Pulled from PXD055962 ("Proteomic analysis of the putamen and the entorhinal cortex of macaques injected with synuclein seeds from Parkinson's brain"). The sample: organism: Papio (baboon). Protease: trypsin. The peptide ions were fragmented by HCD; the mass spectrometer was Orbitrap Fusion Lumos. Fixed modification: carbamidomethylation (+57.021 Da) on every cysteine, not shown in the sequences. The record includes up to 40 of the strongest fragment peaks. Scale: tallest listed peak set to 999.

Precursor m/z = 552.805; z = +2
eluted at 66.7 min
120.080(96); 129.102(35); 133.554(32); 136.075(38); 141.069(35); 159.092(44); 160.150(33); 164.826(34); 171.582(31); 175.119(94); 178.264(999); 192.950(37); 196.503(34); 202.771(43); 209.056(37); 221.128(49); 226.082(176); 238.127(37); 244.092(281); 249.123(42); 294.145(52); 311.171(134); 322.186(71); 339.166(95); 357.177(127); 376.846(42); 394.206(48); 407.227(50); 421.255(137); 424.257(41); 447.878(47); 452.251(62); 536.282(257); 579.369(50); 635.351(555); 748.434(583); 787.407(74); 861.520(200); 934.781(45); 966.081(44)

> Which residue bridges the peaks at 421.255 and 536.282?
Subtraction gives 115.027, which matches the residue mass of aspartate (D) (115.027).

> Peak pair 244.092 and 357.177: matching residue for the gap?
Measured gap 113.085 versus residue mass 113.084: a match to leucine or isoleucine (L/I).

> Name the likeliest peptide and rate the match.
ENIIVDVFR
Estimated confidence: 0.99

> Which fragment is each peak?
120.080 (immonium F); 175.119 (y1); 226.082 (b2-H2O); 244.092 (b2); 322.186 (y2); 339.166 (b3-H2O); 357.177 (b3); 421.255 (y3); 452.251 (b4-H2O); 536.282 (y4); 635.351 (y5); 748.434 (y6); 861.520 (y7)

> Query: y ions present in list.
y1, y2, y3, y4, y5, y6 and y7.